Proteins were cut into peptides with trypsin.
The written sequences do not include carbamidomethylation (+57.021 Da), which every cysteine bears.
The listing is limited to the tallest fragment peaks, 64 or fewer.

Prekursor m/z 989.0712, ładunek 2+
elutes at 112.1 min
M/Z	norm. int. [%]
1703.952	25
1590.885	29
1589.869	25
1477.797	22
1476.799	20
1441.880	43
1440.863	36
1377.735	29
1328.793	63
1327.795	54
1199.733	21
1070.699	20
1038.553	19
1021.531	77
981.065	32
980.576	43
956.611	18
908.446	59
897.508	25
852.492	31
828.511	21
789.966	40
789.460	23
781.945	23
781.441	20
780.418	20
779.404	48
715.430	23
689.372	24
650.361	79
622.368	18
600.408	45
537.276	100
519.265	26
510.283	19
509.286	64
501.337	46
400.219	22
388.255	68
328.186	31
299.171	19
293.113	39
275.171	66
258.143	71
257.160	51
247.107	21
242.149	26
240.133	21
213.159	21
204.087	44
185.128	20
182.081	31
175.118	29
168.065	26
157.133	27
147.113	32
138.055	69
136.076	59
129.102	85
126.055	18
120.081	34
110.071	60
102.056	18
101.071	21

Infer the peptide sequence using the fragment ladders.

In neutral form, the 2+ precursor at m/z 989.0712 has a mass of 1976.128 Da.

The y ladder begins at 19.018 (water plus a proton) and is read from the C-terminus:
y1 147.113: +128.095 = K
y2 275.171: +128.058 = Q
y3 388.255: +113.084 = L/I
y4 501.337: +113.082 = L/I
y5 600.408: +99.071 = V
y6 715.430: +115.022 = D
y7 828.511: +113.081 = L/I
y8 956.611: +128.100 = K
y? 1440.863: +484.252 = an unassigned stretch
Delta mass, final y ion to intact peptide (MH+): 536.27 = an unassigned stretch

b ions in order from the N-terminus, measured from a proton (1.007):
b2 185.128: +184.121 = a gap consistent with A + L/I
b3 299.171: +114.043 = N
b4 400.219: +101.048 = T
b5 537.276: +137.057 = H
b6 650.361: +113.085 = L/I
b7 779.404: +129.043 = E
b8 908.446: +129.042 = E
b9 1021.531: +113.085 = L/I
b? 1377.735: +356.204 = an unassigned stretch
b? 1476.799: +99.064 = V

These steps get as far as (184.121 Da)NTHLEELKLDVLLQK, leaving the gaps open. L is written for L/I.

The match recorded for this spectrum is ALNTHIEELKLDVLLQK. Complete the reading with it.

184.121 Da is AL, whose residues add up to 184.121.
Calculated mass 1976.131 Da; observed 1976.128 Da.

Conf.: very strong, 99%
Fragment ions: y1 = 147.113; y2 = 275.171; y3 = 388.255; y4 = 501.337; y5 = 600.408; y6 = 715.430; y7 = 828.511; y8 = 956.611; y12 = 1440.863; y13++ = 789.460; b2 = 185.128; b3 = 299.171; b4 = 400.219; b5 = 537.276; b6 = 650.361; b7 = 779.404; b8 = 908.446; b9 = 1021.531; b12 = 1377.735; b12++ = 689.372; b13 = 1476.799; y1-H2O = 129.102; y2-H2O = 257.160; y2-NH3 = 258.143; b5-H2O = 519.265; a2 = 157.133; a6 = 622.368; int VL = 213.159; int LQ = 242.149; int LDV = 328.186; immonium Q = 101.071; immonium E = 102.056; immonium H = 110.071; y13++ isotope = 789.966; b13 isotope = 1477.797